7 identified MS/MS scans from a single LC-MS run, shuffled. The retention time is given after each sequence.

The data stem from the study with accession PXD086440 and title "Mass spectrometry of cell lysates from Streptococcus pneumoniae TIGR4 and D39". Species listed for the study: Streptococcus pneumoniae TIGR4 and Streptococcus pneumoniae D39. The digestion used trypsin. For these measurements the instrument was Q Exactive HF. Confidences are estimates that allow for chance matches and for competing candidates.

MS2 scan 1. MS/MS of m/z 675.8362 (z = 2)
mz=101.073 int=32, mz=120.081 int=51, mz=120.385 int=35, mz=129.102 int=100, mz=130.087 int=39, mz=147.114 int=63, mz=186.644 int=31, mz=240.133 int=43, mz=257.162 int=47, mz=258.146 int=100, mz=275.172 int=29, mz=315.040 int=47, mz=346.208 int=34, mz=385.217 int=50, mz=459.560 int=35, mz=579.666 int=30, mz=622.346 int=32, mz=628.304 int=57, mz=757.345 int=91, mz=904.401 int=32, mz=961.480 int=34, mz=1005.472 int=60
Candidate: RLDQDEFTAQK (confidence 0.99)
Explained peaks: y2-NH3 = 258.146; y1-H2O = 129.102; b6 = 757.345; y1 = 147.114; b8 = 1005.472; b5 = 628.304; imm. F = 120.081; b3 = 385.217; y2-H2O = 257.162; y1-NH3 = 130.087; y3 = 346.208; b7 = 904.401; y2 = 275.172
Recorded at 45.3 min

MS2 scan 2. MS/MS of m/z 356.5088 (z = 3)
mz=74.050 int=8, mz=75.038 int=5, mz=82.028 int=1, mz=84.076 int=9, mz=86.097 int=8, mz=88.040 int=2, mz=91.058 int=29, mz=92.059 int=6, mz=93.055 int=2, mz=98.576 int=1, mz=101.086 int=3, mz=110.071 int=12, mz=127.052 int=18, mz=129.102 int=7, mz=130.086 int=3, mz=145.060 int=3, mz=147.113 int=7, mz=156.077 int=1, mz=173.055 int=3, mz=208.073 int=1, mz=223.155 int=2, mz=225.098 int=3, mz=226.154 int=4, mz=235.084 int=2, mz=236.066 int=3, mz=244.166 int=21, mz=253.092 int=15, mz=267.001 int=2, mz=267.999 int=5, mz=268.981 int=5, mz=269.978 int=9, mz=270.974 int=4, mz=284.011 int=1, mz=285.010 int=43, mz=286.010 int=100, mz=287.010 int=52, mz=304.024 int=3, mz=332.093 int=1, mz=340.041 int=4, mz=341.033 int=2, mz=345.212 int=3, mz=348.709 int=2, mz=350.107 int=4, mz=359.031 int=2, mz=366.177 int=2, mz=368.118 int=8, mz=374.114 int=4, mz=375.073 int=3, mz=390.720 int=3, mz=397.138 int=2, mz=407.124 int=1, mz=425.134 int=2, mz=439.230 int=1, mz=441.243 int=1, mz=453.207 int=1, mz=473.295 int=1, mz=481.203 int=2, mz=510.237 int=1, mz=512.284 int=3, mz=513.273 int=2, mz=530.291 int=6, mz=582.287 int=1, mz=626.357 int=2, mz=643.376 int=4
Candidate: GDDHIANTPK (confidence 0.99)
Explained peaks: y2 = 244.166; imm. H = 110.071; imm. L/I = 86.097; y1 = 147.113; y1-H2O = 129.102; y5 = 530.291; y2-H2O = 226.154; y6 = 643.376; a2 = 145.060; b2 = 173.055; y1-NH3 = 130.086; y3 = 345.212; y5-H2O = 512.284; y7++ = 390.720; imm. D = 88.040; y4-H2O = 441.243; y8-H2O++ = 439.230
Recorded at 34.3 min

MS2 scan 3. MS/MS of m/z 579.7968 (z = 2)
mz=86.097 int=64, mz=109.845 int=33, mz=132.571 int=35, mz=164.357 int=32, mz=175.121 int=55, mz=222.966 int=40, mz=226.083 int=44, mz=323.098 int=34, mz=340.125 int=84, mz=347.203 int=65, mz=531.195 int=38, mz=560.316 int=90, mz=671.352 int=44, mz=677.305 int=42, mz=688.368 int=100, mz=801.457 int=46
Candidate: ENNLQNVTAR (confidence 0.99)
Explained peaks: y6 = 688.368; y5 = 560.316; b3-H2O = 340.125; y3 = 347.203; imm. L/I = 86.097; y1 = 175.121; y7 = 801.457; y6-NH3 = 671.352; b2-H2O = 226.083
Recorded at 40.0 min

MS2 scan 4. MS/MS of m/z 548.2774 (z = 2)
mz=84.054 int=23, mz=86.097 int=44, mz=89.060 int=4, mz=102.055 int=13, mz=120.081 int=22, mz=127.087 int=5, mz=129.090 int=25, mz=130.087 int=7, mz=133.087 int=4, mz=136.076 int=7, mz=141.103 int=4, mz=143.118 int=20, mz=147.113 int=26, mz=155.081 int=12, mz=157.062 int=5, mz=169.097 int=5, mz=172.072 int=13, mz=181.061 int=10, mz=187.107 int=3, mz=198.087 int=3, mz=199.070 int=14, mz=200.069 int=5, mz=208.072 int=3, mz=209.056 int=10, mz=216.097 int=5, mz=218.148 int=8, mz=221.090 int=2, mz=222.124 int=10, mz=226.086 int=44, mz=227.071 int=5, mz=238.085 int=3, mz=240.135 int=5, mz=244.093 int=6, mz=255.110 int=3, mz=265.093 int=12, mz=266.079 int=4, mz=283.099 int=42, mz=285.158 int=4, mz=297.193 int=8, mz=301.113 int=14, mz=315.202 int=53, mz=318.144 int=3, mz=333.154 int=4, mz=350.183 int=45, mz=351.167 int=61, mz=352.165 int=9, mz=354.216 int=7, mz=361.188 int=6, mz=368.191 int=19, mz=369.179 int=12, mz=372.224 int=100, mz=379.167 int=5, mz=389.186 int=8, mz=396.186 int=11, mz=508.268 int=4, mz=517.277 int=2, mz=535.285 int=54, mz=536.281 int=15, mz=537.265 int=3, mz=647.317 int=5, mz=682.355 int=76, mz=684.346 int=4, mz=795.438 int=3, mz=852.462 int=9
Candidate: ENGIFYGPAK (confidence 0.99)
Explained peaks: y4 = 372.224; y6 = 682.355; y5 = 535.285; y3 = 315.202; imm. L/I = 86.097; y1 = 147.113; imm. F = 120.081; b3 = 301.113; a1 = 102.055; int. NG = 172.072; int. GP = 155.081; b4-H2O = 396.186; y8 = 852.462; y2 = 218.148; y3-H2O = 297.193; y1-NH3 = 130.087; imm. Y = 136.076; y4-H2O = 354.216; b2 = 244.093; int. PA = 169.097; int. GP-CO = 127.087; a2 = 216.097; int. NGI = 285.158; int. PA-CO = 141.103; y7 = 795.438; int. YGP = 318.144; int. YG = 221.090
Recorded at 53.2 min

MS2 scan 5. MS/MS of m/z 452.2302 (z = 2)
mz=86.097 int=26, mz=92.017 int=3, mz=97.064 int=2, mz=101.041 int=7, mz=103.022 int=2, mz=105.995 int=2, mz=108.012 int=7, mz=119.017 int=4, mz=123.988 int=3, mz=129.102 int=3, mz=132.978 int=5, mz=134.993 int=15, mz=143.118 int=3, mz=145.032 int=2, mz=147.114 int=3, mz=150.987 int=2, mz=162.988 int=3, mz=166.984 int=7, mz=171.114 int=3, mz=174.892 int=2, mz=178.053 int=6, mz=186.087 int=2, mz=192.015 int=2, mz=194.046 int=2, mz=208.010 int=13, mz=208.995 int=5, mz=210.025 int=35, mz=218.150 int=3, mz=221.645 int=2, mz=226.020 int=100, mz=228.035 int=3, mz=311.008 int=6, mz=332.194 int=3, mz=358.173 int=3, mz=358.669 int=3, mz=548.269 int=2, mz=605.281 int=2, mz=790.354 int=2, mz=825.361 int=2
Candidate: IGQGSENAK (confidence 0.99)
Explained peaks: imm. L/I = 86.097; y3 = 332.194; b2 = 171.114; a2 = 143.118; y1-H2O = 129.102; y2 = 218.150; y7-H2O++ = 358.173; y1 = 147.114; y7-NH3++ = 358.669; y6 = 605.281; y5 = 548.269
Recorded at 23.6 min

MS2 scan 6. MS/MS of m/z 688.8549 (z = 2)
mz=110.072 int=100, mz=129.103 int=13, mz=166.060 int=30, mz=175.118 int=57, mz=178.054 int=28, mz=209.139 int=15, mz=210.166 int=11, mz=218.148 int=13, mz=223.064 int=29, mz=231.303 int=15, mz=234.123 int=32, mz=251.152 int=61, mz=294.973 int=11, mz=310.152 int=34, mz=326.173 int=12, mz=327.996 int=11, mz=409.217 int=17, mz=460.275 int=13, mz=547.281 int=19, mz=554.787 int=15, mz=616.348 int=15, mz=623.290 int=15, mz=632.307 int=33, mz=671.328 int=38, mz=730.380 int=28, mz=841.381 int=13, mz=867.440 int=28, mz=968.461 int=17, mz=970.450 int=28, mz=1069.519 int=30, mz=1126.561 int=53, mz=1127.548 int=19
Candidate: LHGTTHNVVQDR (confidence 0.99)
Explained peaks: imm. H = 110.072; b2 = 251.152; y1 = 175.118; y10 = 1126.561; y11++ = 632.307; y9 = 1069.519; y7 = 867.440; y6 = 730.380; b4 = 409.217; y5 = 616.348; y10-H2O++ = 554.787
Recorded at 36.6 min

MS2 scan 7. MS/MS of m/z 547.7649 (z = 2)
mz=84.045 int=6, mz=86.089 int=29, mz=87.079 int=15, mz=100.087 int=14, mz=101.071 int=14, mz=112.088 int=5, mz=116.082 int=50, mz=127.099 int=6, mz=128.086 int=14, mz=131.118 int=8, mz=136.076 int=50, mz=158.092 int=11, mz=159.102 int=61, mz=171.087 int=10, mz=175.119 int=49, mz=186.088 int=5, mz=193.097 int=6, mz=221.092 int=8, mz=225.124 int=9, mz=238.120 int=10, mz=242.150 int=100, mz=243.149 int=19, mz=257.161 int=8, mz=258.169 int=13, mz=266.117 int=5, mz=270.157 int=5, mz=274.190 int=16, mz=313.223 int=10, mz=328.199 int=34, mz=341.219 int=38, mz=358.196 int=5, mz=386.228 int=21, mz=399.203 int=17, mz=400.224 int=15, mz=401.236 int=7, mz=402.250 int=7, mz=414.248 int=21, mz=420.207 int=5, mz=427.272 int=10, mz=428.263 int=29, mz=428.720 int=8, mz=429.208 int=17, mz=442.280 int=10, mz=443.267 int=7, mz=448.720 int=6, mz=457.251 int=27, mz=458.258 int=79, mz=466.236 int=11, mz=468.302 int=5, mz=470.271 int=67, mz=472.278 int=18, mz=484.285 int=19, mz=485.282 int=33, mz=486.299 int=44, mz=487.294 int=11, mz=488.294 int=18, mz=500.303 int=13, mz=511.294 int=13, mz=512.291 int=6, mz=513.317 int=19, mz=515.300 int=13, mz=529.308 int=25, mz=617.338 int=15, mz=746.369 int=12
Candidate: YGQEEANKR (confidence 0.99)
Explained peaks: imm. Y = 136.076; y1 = 175.119; y4 = 488.294; y7-NH3++ = 429.208; y5 = 617.338; imm. Q = 101.071; y8++ = 466.236; y1-NH3 = 158.092; b2 = 221.092; y7-H2O++ = 428.720; imm. E-H2O = 84.045; a2 = 193.097; imm. R-NH3 = 112.088
Recorded at 29.1 min